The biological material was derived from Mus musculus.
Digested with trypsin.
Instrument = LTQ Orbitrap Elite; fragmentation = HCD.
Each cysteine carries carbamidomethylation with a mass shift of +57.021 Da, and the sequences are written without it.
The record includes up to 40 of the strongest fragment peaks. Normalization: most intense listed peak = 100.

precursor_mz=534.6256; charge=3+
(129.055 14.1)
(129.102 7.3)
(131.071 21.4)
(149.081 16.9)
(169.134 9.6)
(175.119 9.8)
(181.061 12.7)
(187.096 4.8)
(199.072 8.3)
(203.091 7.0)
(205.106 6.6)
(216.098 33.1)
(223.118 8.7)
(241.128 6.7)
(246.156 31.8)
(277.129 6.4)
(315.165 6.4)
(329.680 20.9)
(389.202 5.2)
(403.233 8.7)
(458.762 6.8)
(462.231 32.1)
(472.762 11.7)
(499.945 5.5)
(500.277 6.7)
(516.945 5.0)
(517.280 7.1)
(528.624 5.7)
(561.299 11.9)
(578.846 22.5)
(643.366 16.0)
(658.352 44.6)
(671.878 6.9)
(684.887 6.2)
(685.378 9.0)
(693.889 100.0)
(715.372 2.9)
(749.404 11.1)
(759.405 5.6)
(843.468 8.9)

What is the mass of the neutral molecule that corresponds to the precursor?
The calculation (m/z − 1.00728) × 3 returns 1600.855 Da.

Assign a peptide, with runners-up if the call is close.
SQTELRKTPVSEAR (high)

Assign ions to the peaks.
175.119	y1+
199.072	b2-NH3+
216.098	b2+
246.156	y2+
329.680	y6++
462.231	y4+
472.762	b8++
528.624	prec-H2O+++
561.299	y5+
578.846	y10++
643.366	y11++
658.352	y6+
684.887	y12-H2O++
685.378	y12-NH3++
693.889	y12++
715.372	b6+
749.404	y13-NH3++
759.405	y7+
843.468	b7+

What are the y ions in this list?
y1, y2, y4, y5, y6, y7, y10, y11 and y12.

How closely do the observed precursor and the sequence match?
Theoretical m/z 534.6250; mass error +1.1 ppm.